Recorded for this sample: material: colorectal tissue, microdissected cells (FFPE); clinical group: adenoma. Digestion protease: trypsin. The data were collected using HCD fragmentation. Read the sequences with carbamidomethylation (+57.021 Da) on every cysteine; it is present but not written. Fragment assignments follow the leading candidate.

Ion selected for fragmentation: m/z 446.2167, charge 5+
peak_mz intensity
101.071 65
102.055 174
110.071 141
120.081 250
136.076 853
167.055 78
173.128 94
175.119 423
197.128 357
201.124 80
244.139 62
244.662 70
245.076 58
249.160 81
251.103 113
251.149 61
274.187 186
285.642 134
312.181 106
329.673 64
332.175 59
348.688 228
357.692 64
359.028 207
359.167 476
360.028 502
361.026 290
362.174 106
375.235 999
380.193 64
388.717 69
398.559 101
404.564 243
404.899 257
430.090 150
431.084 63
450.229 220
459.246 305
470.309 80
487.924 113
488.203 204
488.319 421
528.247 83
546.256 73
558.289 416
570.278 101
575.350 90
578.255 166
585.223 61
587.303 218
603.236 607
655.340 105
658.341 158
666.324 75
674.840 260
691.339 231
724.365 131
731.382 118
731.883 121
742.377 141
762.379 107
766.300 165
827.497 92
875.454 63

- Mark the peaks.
  y1+ +R 175.12; y2+ +H 312.18; y3+ +F 459.25; y4+ +Q 587.30; y5+ +A 658.34; y5++ 329.67; y10++ 674.84; y10+++ 450.23; y11++ +L 731.38; y11+++ 487.92; b2+ +RS 244.14; b3+ +D 359.17; b5+ +ED 603.24; b6+ +Y 766.30; y4-NH3+ 570.28; y4-NH3++ 285.64; y10-NH3++ 666.32; b5-H2O+ 585.22; DE internal 245.08; YREE internal 578.26; imm Q 101.07; imm E 102.06; imm H 110.07; imm F 120.08; imm Y 136.08; y11++ M+1 731.88

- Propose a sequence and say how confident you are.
  RSDEDYLYREELAQFHR, confident, 99%

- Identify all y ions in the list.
  y1, y2, y3, y4, y5, y10 and y11.

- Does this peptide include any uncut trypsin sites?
  2 (after R1 and R9).

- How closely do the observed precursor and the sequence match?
  Calc. m/z 446.2164, error +0.8 ppm.

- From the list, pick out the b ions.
  b2, b3, b5 and b6.